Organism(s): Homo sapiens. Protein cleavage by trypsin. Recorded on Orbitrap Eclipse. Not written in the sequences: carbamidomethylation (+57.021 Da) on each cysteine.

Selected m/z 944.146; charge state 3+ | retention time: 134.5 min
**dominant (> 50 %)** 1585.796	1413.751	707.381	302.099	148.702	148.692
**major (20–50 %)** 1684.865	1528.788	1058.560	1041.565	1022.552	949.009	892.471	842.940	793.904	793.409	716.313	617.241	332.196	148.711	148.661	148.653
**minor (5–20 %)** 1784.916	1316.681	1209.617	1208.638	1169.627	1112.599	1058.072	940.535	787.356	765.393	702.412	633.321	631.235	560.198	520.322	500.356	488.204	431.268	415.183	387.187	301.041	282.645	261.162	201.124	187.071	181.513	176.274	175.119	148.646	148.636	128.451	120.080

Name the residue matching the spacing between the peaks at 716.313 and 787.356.
The residue matching the gap of 71.043 is alanine (A), residue mass 71.037.

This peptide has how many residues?
Residue count: 27.

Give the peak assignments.
175.119 is y1 +R, 500.356 is y4 +LVL, 702.412 is y6 +SD, 940.535 is y8 +TH, 1041.565 is y9 +T, 1112.599 is y10 +A, 1169.627 is y11 +G, 1316.681 is y12 +F, 1413.751 is y13 +P, 707.381 is y13^2, 1528.788 is y14 +D, 1585.796 is y15 +G, 793.409 is y15^2, 1684.865 is y16 +V, 842.940 is y16^2, 892.471 is y17^2 +V, 949.009 is y18^2 +L, 1022.552 is y19^2 +F, 1058.072 is y20^2 +A, 1208.638 is y23^2 +SDV, 187.071 is b2 +DA, 302.099 is b3 +D, 415.183 is b4 +I, 617.241 is b6 +SD, 716.313 is b7 +V, 787.356 is b8 +A, 387.187 is a4, 201.124 is internal IS, 261.162 is internal FL, 332.196 is internal AFL, 431.268 is internal VAFL, 120.080 is imm F, 793.904 is y15^2 iso1

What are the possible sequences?
DADISDVAFLVVGDPFGATTHSDLVLR (0.99)

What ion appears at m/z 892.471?
m/z 892.471 is identified as y17^2, representing the last 17 residues (VVGDPFGATTHSDLVLR), charge 2+.

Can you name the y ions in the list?
y1, y4, y6, y8, y9, y10, y11, y12, y13, y14, y15, y16, y17, y18, y19, y20 and y23.

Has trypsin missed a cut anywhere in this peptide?
None.

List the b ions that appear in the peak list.
b2, b3, b4, b6, b7 and b8.